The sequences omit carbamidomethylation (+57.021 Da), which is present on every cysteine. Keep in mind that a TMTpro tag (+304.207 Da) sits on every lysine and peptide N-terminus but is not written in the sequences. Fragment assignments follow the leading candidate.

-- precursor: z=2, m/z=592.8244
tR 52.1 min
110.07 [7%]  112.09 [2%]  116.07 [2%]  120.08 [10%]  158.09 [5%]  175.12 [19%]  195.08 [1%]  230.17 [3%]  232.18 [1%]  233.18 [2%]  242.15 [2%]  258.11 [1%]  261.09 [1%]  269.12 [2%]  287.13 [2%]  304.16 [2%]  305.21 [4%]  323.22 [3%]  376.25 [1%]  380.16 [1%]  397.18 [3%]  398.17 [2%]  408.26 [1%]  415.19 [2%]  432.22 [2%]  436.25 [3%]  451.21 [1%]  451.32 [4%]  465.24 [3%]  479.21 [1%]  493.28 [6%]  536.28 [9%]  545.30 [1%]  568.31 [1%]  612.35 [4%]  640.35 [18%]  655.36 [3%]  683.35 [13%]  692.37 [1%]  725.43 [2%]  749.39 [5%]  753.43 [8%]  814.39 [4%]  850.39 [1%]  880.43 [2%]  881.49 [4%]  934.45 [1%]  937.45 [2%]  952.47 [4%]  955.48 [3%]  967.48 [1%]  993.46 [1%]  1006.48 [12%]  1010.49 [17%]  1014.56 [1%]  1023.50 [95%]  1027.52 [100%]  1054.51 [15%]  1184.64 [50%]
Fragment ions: 175.12 -> y1; 304.16 -> y2; 432.22 -> y3; 545.30 -> y4; 692.37 -> y5; 749.39 -> y6; 436.25 -> b1; 493.28 -> b2; 640.35 -> b3; 753.43 -> b4; 881.49 -> b5; 158.09 -> y1-NH3; 287.13 -> y2-NH3; 415.19 -> y3-NH3; 408.26 -> a1; 612.35 -> a3; 725.43 -> a4; 1184.64 -> precursor; 112.09 -> immonium R-NH3; 120.08 -> immonium F; 305.21 -> whole tag
Top candidate: MGFIQER
Reliability: 99%
Modifications: only the fixed ones; Elemental formula: C46[13C]7H86N12[15N]2O14S; Theoretical neutral mass: 1183.6344 Da; Error: -0.1 ppm; Taxon: Rattus norvegicus; Termini: one end was not made by the enzyme

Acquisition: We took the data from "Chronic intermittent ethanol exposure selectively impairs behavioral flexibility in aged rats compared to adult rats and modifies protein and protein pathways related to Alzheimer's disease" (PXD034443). The biological source of the sample is Rattus norvegicus. Sample conditions: material: hippocampus; time: aged (70 weeks old at start); tmt mix: ethanol gavage and water gavage rats; fraction: 6. Proteolysis: trypsin. MS/MS acquired on Q Exactive HF.